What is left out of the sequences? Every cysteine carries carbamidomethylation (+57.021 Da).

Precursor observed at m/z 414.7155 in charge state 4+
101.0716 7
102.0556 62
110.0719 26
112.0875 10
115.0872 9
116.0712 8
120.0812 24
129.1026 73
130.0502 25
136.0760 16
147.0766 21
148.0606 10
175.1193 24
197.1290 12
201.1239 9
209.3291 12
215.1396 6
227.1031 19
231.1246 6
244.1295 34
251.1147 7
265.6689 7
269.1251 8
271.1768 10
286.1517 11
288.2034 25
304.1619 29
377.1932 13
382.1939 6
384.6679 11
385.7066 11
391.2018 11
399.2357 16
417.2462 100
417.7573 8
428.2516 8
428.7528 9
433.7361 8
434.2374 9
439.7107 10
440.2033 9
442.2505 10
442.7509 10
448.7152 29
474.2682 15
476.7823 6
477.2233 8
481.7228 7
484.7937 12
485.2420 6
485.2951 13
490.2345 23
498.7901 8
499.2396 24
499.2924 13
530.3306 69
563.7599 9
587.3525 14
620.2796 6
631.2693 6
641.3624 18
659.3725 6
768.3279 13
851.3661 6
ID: KHREETDTELERL, probability 0.99
Molecular formula: C68H114N22O26; Calculated mass: 1654.8275 Da; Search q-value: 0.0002
Assignments: 417.2462 y3+; 530.3306 y4+; 102.0556 immonium E; 448.7152 b7++; 110.0719 immonium H; 288.2034 y2+; 499.2396 b8++; 490.2345 b8-H2O++; 641.3624 y5-H2O+; 399.2357 y3-H2O+; 391.2018 b6++; 439.7107 b7-H2O++; 271.1768 y2-NH3+; 112.0875 immonium R-NH3; 440.2033 b7-NH3++; 563.7599 b9++; 265.6689 y4++; 659.3725 y5+; 382.1939 b6-H2O++

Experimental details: Organism(s): Macrostomum lignano. Recorded for this sample: strain: DV1; material: tail tissue; extract: deglycosylated. The peptides result from digestion with Lys-N. The instrument was Q Exactive, and the fragmentation method was HCD.